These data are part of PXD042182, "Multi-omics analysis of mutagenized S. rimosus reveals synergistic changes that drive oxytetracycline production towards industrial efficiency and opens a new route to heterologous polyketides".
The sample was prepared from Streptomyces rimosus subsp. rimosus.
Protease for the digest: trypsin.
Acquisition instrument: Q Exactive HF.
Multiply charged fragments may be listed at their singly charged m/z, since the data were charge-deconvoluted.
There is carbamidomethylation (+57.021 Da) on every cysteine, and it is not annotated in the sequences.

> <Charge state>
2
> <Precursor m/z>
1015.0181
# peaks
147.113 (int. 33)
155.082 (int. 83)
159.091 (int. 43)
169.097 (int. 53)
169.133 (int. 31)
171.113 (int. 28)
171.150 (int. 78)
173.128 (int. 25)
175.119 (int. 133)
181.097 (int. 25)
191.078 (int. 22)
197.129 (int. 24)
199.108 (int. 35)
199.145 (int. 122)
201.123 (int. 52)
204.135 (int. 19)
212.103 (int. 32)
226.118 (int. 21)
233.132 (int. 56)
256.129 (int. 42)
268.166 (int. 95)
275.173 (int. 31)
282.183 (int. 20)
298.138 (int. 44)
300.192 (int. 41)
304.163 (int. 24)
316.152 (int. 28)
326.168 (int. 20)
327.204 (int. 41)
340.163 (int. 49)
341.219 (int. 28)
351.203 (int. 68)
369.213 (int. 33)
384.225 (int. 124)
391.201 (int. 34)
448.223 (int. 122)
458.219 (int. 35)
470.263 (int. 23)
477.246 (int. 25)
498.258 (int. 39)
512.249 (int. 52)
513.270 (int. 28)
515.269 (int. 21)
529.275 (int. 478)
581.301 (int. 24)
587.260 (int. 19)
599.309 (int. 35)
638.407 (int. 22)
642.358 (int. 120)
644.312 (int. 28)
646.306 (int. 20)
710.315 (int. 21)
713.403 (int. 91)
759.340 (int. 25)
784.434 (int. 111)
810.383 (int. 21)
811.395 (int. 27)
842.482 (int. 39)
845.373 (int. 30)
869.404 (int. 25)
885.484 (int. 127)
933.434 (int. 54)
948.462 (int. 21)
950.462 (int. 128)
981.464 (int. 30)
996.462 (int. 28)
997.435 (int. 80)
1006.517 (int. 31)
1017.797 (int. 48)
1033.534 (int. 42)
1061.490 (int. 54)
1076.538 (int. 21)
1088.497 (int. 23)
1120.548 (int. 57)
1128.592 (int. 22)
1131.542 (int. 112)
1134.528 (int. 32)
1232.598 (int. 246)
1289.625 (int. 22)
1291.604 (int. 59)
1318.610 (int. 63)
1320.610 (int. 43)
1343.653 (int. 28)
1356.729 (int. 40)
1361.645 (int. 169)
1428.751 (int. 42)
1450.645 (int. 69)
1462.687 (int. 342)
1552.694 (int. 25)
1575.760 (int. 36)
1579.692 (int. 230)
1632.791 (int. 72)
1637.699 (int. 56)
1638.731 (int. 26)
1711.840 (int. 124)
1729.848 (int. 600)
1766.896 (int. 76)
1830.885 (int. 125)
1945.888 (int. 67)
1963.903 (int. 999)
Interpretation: VVTPGLTETDMTAALPQER
Match confidence: 0.99
Could also be: none close
Monoisotopic mass: 2028.0198 Da
Explained intensity: 50%
Bond coverage: 15 of 18
Protein match: 3-oxoacyl-[acyl-carrier-protein] reductase FabG1 (fabG6, A0ABY3YVC2)
Observed mass: 2028.022 Da
Assigned peaks: 155.082 int(PG), 171.113 int(GL), 171.150 a2, 173.128 int(VT-28), 175.119 y1, 181.097 int(TP-18), 199.108 int(TP), 199.145 b2, 201.123 int(VT), 226.118 int(PQ), 256.129 int(TPG), 268.166 int(PGL), 282.183 b3-18, 300.192 b3, 304.163 y2, 369.213 int(TPGL), 498.258 int(PGLTE), 512.249 y4-17, 529.275 y4, 599.309 int(PGLTET), 642.358 y5, 713.403 y6, 784.434 y7, 885.484 y8, 1006.517 p-17^2+, 1131.542 y10, 1232.598 y11, 1361.645 y12, 1462.687 y13, 1575.760 y14, 1632.791 y15, 1711.840 y16-18, 1729.848 y16, 1830.885 y17